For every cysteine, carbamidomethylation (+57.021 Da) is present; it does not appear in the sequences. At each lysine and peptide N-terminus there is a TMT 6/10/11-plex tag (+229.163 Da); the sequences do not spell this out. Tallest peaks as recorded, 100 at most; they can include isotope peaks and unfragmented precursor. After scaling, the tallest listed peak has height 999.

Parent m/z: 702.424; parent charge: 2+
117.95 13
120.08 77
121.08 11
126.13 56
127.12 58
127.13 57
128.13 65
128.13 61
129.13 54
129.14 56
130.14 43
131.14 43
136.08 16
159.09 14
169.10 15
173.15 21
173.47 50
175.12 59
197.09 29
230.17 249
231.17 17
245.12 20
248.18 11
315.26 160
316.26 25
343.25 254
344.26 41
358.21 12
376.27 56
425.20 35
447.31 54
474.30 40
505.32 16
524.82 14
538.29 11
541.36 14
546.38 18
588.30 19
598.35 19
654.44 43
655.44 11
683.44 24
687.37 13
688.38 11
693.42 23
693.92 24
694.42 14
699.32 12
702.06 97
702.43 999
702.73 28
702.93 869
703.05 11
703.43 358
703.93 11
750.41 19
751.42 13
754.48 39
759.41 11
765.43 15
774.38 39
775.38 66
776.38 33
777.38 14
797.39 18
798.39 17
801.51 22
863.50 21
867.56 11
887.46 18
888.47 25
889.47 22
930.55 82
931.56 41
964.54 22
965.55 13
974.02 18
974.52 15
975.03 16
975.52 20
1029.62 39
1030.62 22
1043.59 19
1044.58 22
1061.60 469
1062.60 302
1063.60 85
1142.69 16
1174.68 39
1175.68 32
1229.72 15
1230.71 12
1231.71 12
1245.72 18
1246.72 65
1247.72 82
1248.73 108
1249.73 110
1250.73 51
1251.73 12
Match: LPTLFEVLSR [99%]
Bonds covered: 9 of 9
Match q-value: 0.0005
From protein: Putative bud site selection protein (CTHT_0059130, G0SD67)
Position in protein: 27-36
Taxon: Chaetomium thermophilum
Measured neutral mass: 1402.833 Da
Interpreted peaks:
  120.08 imm(F)
  121.08 imm(F) isotope
  126.13 reporter ion
  127.12 reporter ion
  127.13 reporter ion
  128.13 reporter ion
  128.13 reporter ion
  129.13 reporter ion
  129.14 reporter ion
  130.14 reporter ion
  131.14 reporter ion
  175.12 y1
  230.17 intact tag
  231.17 intact tag isotope
  245.12 y2-NH3
  315.26 a1
  316.26 a1 isotope
  343.25 b1
  344.26 b1 isotope
  358.21 y3-NH3
  474.30 y4
  541.36 b3
  588.30 int(PTLFE)
  654.44 b4
  655.44 b4 isotope
  687.37 int(PTLFEV)
  688.38 int(PTLFEV) isotope
  693.42 precursor-H2O++
  693.92 precursor-NH3++
  694.42 precursor-NH3++ isotope
  702.43 precursor++
  702.93 precursor++ isotope
  703.43 precursor++ 2nd isotope
  703.93 precursor++ 3rd isotope
  750.41 y6
  751.42 y6 isotope
  801.51 b5
  863.50 y7
  930.55 b6
  931.56 b6 isotope
  964.54 y8
  1029.62 b7
  1030.62 b7 isotope
  1043.59 y9-H2O
  1044.58 y9-NH3
  1061.60 y9
  1062.60 y9 isotope
  1063.60 y9 2nd isotope
  1142.69 b8
  1229.72 b9

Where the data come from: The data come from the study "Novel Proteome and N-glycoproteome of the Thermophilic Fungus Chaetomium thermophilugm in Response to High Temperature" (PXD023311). Biological source: Thermochaetoides thermophila. Sample details: strain: CGMCC 3.17990; material: mycelium; medium: CCM medium; time: 3 days growth; temperature: 30, 50 and 55 °C mixed in one TMT set; fraction: 16. Cleaved with trypsin. Acquisition details: instrument Q Exactive Plus, fragmentation HCD.